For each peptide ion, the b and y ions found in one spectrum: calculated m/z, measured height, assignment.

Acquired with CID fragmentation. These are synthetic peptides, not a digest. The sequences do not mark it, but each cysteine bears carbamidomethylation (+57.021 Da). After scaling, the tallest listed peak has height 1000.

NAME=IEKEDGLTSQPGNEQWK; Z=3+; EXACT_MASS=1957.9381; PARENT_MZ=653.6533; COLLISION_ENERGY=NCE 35
#mass	RelativeIntensity	label
243.1339	30	b2
333.1921	20	y2
371.2289	10	b3
429.7089	460	y7++
443.7295	30	b8++
461.2507	20	y3
487.2455	70	b9++
493.7382	40	y8++
500.2715	20	b4
537.2542	160	y9++
551.2748	430	b10++
587.7780	90	y10++
590.2933	30	y4
599.8011	20	b11++
615.2985	30	b5
644.3200	50	y11++
672.3199	10	b6
704.3362	20	y5
749.8546	20	b14++
761.3577	50	y6
785.4039	80	b7
813.8839	30	b15++
858.4105	1000	y7
858.9130	580	y15++
886.4517	70	b8
906.9236	50	b16++
923.4343	30	y16++
973.4836	50	b9
986.4690	20	y8
1073.5011	20	y9
1101.5422	170	b10

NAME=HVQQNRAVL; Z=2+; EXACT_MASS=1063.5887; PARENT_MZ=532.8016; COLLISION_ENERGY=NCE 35
#mass	RelativeIntensity	label
237.1346	320	b2
365.1932	20	b3
382.2015	100	b6++
417.7201	350	b7++
458.3085	60	y4
464.2722	10	y8++
467.2543	1000	b8++
493.2518	20	b4
572.3515	50	y5
607.2947	10	b5
700.4100	130	y6
828.4686	770	y7
834.4329	10	b7
927.5370	160	y8

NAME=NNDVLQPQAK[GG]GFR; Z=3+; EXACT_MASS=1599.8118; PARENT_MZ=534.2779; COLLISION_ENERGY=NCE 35
#mass	RelativeIntensity	label
175.1190	30	y1
229.0931	60	b2
311.1770	10	y4++
322.1874	50	y2
344.1201	80	b3
346.6956	30	y5++
379.2088	60	y3
410.7249	20	y6++
443.1885	90	b4
459.2512	460	y7++
523.2805	1000	y8++
556.2725	50	b5
579.8226	370	y9++
611.8124	60	b10++
621.3467	60	y4
629.3568	150	y10++
640.3231	20	b11++
684.3311	60	b6
686.8702	260	y11++
692.3839	220	y5
713.8573	30	b12++
743.8917	80	y12++
917.4952	90	y7

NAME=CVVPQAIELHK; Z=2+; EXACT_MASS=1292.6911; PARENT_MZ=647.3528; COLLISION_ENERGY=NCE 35
#mass	RelativeIntensity	label
260.1064	150	b2
359.1747	170	b3
397.2558	20	y3
468.2691	90	y8++
517.8033	150	y9++
526.2984	60	y4
574.3000	30	b10++
584.2861	10	b5
639.3824	1000	y5
710.4196	20	y6
768.4073	30	b7
897.4499	10	b8
935.5309	740	y8
1010.5339	10	b9
1034.5994	130	y9
1147.5929	100	b10

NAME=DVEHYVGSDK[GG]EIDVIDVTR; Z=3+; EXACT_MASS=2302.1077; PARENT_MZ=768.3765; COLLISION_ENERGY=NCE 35
#mass	RelativeIntensity	label
245.6346	20	y4++
276.1666	60	y2
302.1767	30	y5++
322.6374	20	b5++
344.1452	40	b3
351.7109	20	y6++
372.1716	60	b6++
375.2350	180	y3
409.2243	40	y7++
444.1983	40	b8++
465.7664	40	y8++
481.2041	110	b4
490.2620	370	y4
501.7118	20	b9++
530.2877	40	y9++
603.3461	610	y5
622.7808	120	b10++
644.2675	360	b5
651.3566	230	y10++
687.3021	350	b11++
702.4145	450	y6
708.8701	80	y11++
743.3359	710	b6
743.8441	710	b12++
752.3861	100	y12++
780.8969	150	y13++
800.3574	220	b7
801.3575	300	b13++
817.4414	1000	y7
830.4310	180	y14++
850.8917	200	b14++
887.3893	220	b8
907.4338	340	b15++
911.9627	130	y15++
930.5255	560	y8
964.9473	120	b16++
980.4922	110	y16++
1002.4163	410	b9
1014.4814	130	b17++
1045.0134	210	y17++
1059.5681	240	y9
1065.0052	90	b18++
1094.5476	20	y18++
1244.5542	60	b10
1301.7059	10	y10
1373.5968	20	b11
1486.6809	10	b12

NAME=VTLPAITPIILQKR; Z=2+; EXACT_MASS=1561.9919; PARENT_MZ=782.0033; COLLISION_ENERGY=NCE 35
#mass	RelativeIntensity	label
431.2725	10	y3
482.2973	20	b5
541.3582	20	y9++
544.3566	20	y4
576.8768	80	y10++
595.3813	20	b6
625.4032	1000	y11++
657.4406	10	y5
681.9452	250	y12++
696.4291	20	b7
732.4691	30	y13++
867.5775	270	y7
968.6251	260	y8
1081.7092	60	y9
1152.7463	30	y10
1249.7991	140	y11

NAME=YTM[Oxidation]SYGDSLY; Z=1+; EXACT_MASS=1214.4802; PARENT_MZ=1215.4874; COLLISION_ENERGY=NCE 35
#mass	RelativeIntensity	label
412.1537	38	b3
497.2242	13	y4
499.1857	38	b4
554.2457	13	y5
662.2490	103	b5
717.3090	128	y6
719.2705	38	b6
804.3410	115	y7
834.2974	308	b7
921.3295	179	b8
951.3764	115	y8
1034.4136	1000	b9
1052.4241	13	y9

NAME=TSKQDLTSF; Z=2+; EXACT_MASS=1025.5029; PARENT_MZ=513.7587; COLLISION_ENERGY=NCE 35
#mass	RelativeIntensity	label
166.0863	308	y1
189.0870	231	b2
253.1183	857	y2
317.1819	33	b3
337.1794	11	b6++
354.1660	341	y3
387.7032	77	b7++
431.2193	439	b8++
445.2405	88	b4
463.2349	22	y8++
467.2500	88	y4
560.2675	143	b5
582.2770	44	y5
673.3515	703	b6
710.3356	77	y6
774.3992	1000	b7
838.4305	308	y7
861.4312	472	b8
925.4625	33	y8

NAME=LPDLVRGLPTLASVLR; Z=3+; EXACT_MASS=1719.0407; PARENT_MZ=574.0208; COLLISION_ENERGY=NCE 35
#mass	RelativeIntensity	label
211.1441	51	b2
288.2030	25	y2
326.1711	51	b3
329.7159	25	y6++
347.7159	13	b6++
376.2267	76	b7++
387.2714	63	y3
428.7662	532	y8++
432.7687	253	b8++
439.2551	38	b4
474.3035	342	y4
481.2951	38	b9++
531.8190	278	b10++
538.3235	13	b5
545.3406	544	y5
588.3610	114	b11++
591.8695	51	y11++
623.8795	114	b12++
641.4037	177	y12++
658.4246	228	y6
667.3956	25	b13++
694.4246	13	b6
697.9457	165	y13++
751.4461	127	b7
755.4592	1000	y14++
759.4723	101	y7
773.4718	13	b15++
803.9856	760	y15++
856.5251	367	y8
864.5302	354	b8
1062.6306	51	b10

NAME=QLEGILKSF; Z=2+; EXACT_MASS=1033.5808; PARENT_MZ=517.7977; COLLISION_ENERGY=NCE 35
#mass	RelativeIntensity	label
166.0863	180	y1
242.1499	140	b2
253.1183	320	y2
371.1925	100	b3
381.2133	370	y3
391.7422	40	b7++
397.2263	20	y7++
428.2140	20	b4
435.2582	390	b8++
494.2973	1000	y4
541.2980	80	b5
607.3813	50	y5
654.3821	80	b6
664.4028	240	y6
782.4771	170	b7
793.4454	230	y7
869.5091	110	b8

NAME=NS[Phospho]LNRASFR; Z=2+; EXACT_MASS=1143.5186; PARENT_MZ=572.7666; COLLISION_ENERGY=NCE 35
#mass	RelativeIntensity	label
175.1190	20	y1
322.1874	20	y2
375.7039	60	y6++
409.2194	30	y3
432.2459	220	y7++
480.2565	50	y4
509.1756	20	b4
515.7451	1000	y8++
665.2767	10	b5
736.3138	20	b6

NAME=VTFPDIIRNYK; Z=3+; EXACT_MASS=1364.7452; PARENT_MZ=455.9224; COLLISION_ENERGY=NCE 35
#mass	RelativeIntensity	label
201.1234	70	b2
403.7478	20	y6++
509.7876	110	y8++
583.3218	1000	y9++
633.8457	270	y10++

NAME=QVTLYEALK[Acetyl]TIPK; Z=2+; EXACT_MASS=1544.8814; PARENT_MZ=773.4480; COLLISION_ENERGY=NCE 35
#mass	RelativeIntensity	label
228.1343	50	b2
244.1656	700	y2
329.1819	50	b3
357.2496	560	y3
406.7657	90	y7++
442.2660	80	b4
458.2973	510	y4
471.2870	10	y8++
552.8186	40	y9++
595.3268	10	b10++
605.3293	150	b5
609.3607	60	y10++
628.4028	830	y5
651.8688	20	b11++
659.8845	80	y11++
700.3952	20	b12++
709.4187	30	y12++
734.3719	160	b6
741.4869	550	y6
805.4091	130	b7
812.5240	620	y7
918.4931	350	b8
941.5666	1000	y8
1088.5986	480	b9
1104.6299	990	y9
1189.6464	610	b10
1217.7140	230	y10
1302.7303	320	b11
1318.7617	730	y11
1399.7832	30	b12
1417.8301	20	y12

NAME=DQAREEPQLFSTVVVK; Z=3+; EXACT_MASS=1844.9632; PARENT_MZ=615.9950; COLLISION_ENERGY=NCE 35
#mass	RelativeIntensity	label
244.0928	40	b2
246.1812	20	y2
345.2496	20	y3
365.1617	20	b6++
390.2367	40	y7++
413.6881	40	b7++
444.3181	30	y4
446.7787	40	y8++
471.2310	20	b4
477.7174	440	b8++
534.2595	1000	b9++
545.3657	80	y5
559.3344	360	y10++
600.2736	30	b5
607.7936	170	b10++
632.3978	340	y6
651.3097	80	b11++
729.3162	260	b6
751.3677	20	b13++
766.4276	30	y13++
779.4662	660	y7
800.9019	80	b14++
801.9461	150	y14++
850.4361	120	b15++
892.5502	240	y8
954.4276	110	b8
1020.6088	20	y9
1067.5116	40	b9
1117.6616	10	y10